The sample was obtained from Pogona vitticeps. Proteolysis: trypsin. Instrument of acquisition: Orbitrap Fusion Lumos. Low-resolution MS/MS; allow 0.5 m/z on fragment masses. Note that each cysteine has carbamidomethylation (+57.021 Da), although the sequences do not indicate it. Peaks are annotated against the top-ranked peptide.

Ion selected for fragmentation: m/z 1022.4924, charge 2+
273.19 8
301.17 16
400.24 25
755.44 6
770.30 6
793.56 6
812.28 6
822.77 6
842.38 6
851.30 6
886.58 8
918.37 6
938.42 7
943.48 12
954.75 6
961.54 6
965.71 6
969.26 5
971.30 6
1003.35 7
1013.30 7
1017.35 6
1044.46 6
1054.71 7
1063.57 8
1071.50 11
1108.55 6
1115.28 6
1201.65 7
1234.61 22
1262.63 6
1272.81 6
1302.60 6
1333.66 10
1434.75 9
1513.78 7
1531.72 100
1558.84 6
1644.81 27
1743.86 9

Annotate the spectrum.
y6 755.44, y7 +M 886.58, y8 +G 943.48, y9 +Q 1071.50, y10 +Y 1234.61, y11 +V 1333.66, y13 +PT 1531.72, y14 +L 1644.81, y15 +V 1743.86, y16^2 +W 965.71, b2 +NW 301.17, b3 +V 400.24, y13-H2O 1513.78, b7-NH3 793.56, a2 273.19, y12 or b12-H2O 1434.75

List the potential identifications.
  NWVLPTVYQGMYNAMTR, 0.99

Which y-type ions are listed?
y6, y7, y8, y9, y10, y11, y13, y14, y15 and y16.

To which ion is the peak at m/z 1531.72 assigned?
The peak at m/z 1531.72 comes from y13, that is, the last 13 residues (PTVYQGMYNAMTR), charge 1+.